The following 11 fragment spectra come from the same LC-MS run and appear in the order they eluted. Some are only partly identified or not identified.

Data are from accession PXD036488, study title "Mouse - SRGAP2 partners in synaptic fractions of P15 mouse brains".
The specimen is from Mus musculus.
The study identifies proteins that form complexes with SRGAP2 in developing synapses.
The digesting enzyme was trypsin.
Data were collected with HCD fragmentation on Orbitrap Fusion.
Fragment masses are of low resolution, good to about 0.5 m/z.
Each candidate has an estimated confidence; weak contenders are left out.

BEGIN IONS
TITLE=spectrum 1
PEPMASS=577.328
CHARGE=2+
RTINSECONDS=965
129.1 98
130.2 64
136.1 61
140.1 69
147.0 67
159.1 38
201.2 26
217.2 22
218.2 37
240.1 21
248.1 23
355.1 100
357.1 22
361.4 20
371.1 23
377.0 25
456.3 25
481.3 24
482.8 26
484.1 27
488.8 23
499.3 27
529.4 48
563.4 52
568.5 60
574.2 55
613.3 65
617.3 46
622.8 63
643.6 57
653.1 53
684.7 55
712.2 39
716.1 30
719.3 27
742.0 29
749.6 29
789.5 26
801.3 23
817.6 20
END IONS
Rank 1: unidentified

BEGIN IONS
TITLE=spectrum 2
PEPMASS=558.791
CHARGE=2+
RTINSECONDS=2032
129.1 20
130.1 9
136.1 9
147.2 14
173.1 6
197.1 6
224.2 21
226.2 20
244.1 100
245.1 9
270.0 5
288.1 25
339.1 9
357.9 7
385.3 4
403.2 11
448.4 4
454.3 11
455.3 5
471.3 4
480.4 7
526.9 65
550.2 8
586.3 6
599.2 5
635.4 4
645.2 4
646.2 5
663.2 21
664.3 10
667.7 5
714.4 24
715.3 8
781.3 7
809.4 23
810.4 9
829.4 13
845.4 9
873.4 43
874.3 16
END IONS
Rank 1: no confident match

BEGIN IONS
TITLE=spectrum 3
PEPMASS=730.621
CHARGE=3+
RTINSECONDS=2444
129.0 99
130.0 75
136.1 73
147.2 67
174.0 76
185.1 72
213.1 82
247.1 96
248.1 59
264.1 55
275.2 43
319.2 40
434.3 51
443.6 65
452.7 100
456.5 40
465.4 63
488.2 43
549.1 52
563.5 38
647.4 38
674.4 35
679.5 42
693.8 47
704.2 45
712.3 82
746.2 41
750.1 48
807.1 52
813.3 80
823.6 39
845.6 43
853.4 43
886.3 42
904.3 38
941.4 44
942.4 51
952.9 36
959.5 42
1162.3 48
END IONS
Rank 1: unidentified

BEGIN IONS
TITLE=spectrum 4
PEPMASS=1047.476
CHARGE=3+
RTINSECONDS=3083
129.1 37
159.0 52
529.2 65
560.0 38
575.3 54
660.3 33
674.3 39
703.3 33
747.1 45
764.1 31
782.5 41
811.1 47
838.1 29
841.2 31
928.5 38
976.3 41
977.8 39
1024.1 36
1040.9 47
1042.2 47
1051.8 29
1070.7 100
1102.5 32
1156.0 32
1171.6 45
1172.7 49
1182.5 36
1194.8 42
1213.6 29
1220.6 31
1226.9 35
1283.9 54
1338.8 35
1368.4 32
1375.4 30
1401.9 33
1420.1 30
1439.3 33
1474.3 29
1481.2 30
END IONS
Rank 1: not identified

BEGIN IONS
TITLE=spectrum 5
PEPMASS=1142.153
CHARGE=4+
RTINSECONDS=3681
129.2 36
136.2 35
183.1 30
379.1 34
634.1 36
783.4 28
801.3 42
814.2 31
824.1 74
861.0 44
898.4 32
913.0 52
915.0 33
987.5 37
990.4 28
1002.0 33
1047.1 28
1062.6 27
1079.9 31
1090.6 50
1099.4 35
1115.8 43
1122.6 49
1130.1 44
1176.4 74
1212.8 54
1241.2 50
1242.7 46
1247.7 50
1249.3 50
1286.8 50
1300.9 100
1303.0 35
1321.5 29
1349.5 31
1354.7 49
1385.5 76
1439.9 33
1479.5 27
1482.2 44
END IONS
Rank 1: not identified

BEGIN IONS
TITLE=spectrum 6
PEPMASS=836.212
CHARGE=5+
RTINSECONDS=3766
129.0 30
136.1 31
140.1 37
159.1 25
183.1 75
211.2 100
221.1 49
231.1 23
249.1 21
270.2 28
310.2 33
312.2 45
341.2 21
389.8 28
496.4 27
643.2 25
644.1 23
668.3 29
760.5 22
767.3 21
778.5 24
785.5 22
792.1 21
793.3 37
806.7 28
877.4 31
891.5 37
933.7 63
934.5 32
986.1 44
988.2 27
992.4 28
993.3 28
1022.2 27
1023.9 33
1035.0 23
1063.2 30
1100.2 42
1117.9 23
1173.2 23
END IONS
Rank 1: no peptide assigned

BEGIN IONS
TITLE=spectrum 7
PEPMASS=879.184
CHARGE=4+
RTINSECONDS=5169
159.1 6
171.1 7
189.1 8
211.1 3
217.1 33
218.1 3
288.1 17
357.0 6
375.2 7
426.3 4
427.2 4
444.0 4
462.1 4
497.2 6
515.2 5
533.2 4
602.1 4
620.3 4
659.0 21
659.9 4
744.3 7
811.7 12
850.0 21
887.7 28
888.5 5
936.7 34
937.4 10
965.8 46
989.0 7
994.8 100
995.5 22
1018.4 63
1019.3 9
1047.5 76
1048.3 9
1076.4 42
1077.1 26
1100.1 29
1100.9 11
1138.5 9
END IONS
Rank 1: TDASSASSFLDSDELERTGIDLGTTGRLQLMAR
Certainty: near certain
Mods: none
Matched intensity: 74%
Backbone bonds with an ion: 12 of 32
Annotated peaks: 994.8 is y18^2+ or y27^3+; 1047.5 is y29^3+; 1018.4 is y28^3+; 965.8 is y26^3+; 1076.4 is y30^3+; 936.7 is y25^3+; 217.1 is b2; 887.7 is y7 or y24^3+; 659.0 is y12^2+; 850.0 is y23^3+; 288.1 is b3; 811.7 is y22^3+; 1138.5 is y32^3+; 375.2 is b4; 744.3 is y20^3+; 515.2 is b6-H2O; 620.3 is b7; 533.2 is b6; 462.1 is b5

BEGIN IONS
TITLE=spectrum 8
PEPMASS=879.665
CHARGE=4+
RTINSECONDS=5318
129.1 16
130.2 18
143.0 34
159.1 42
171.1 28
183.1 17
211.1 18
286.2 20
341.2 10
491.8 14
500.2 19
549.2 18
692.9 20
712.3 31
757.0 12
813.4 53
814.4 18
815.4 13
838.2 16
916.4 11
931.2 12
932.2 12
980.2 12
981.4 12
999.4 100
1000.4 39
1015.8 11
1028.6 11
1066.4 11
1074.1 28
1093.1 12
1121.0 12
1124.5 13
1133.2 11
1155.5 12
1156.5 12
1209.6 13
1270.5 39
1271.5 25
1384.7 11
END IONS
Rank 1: no confident match

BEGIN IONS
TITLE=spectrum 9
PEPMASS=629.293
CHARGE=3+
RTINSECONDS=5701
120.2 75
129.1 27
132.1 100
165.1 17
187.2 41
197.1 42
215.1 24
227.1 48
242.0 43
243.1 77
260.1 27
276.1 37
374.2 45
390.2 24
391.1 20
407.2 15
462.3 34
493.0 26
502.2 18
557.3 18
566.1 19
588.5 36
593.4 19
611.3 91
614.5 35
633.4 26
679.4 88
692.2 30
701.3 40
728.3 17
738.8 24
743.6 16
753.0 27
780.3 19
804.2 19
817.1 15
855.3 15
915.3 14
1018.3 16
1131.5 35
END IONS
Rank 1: no reliable match

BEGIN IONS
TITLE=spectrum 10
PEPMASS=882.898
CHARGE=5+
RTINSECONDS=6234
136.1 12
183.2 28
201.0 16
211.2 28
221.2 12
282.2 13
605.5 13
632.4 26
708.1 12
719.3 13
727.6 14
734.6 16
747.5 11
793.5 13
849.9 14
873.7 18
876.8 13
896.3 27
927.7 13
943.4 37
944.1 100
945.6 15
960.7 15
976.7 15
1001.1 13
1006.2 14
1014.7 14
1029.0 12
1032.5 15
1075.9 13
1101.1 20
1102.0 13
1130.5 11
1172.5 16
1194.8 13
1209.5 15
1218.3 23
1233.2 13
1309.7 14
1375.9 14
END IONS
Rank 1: no peptide assigned

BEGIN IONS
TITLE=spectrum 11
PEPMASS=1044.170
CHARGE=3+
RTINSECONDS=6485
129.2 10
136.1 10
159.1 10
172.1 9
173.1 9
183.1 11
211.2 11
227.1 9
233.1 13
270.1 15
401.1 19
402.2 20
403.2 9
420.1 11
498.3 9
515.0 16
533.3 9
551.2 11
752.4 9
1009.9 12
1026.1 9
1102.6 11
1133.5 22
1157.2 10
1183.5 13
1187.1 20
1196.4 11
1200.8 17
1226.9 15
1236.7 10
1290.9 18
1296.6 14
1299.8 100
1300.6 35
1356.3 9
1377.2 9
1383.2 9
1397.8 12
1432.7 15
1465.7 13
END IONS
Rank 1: unassigned